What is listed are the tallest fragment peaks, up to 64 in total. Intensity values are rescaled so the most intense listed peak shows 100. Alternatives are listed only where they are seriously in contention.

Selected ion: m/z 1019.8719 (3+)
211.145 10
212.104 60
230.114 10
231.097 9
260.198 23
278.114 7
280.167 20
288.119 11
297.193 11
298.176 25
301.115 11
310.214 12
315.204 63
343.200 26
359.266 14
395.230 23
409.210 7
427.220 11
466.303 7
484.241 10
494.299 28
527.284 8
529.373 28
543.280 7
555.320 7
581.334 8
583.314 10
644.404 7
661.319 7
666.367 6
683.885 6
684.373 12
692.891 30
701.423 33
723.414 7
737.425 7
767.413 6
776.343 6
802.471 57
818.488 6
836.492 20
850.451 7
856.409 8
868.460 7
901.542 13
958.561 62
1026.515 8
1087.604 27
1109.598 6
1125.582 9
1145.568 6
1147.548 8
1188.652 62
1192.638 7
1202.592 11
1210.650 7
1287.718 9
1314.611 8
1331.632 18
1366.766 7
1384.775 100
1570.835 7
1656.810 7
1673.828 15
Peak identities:
* 260.20 = y2 +IK
* 359.27 = y3 +V
* 529.37 = y5 +GL
* 644.40 = y6 +D
* 701.42 = y7 +G
* 802.47 = y8 +T
* 901.54 = y9 +V
* 958.56 = y10 +G
* 1087.60 = y11 +E
* 1188.65 = y12 +T
* 1287.72 = y13 +V
* 1384.78 = y14 +P
* 692.89 = y14++
* 1570.84 = y16 +GE
* 230.11 = b3 +ATG
* 343.20 = b4 +I
* 527.28 = b6 +PS
* 737.43 = b8 +PL
* 836.49 = b9 +V
* 1109.60 = b11 +SW
* 1210.65 = b12 +T
* 1673.83 = b16
* 1366.77 = y14-H2O
* 683.89 = y14-H2O++
* 684.37 = y14-NH3++
* 212.10 = b3-H2O
* 818.49 = b9-H2O
* 1192.64 = b12-H2O
* 1656.81 = b16-NH3
* 315.20 = a4
* 211.15 = internal IP
* 231.10 = internal TE
* 278.11 = internal YN
* 280.17 = internal IPS-H2O
* 288.12 = internal TEG
* 298.18 = internal IPS
* 301.12 = internal NGE
* 310.21 = internal PLV
* 395.23 = internal IPSP
* 427.22 = internal EPVT
* 484.24 = internal PVTEG
* 494.30 = internal PSPLV
* 581.33 = internal PSPLVS
* 583.31 = internal PVTEGV
Peptide: ATGIPSPLVSWTYNGEPVTEGVTGDGLVIK [probable, 90%]
Modifications: none; Theoretical neutral mass: 3056.5706 Da; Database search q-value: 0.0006; Measured neutral mass: 3056.594 Da; Order not shown by the fragments: A1-G3, P5-S6, P7-L8, S10-W11, Y13-N14, G15-E16, G26-L27, I29-K30

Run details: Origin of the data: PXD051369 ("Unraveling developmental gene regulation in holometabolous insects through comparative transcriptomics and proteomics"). The sample originates from Bombyx mori. Experimental condition: material: whole animal; time: pupa, day 3 post-pupation; stage: pupa. Proteins were proteolysed with trypsin. Run on Orbitrap Exploris 480, fragmented with HCD.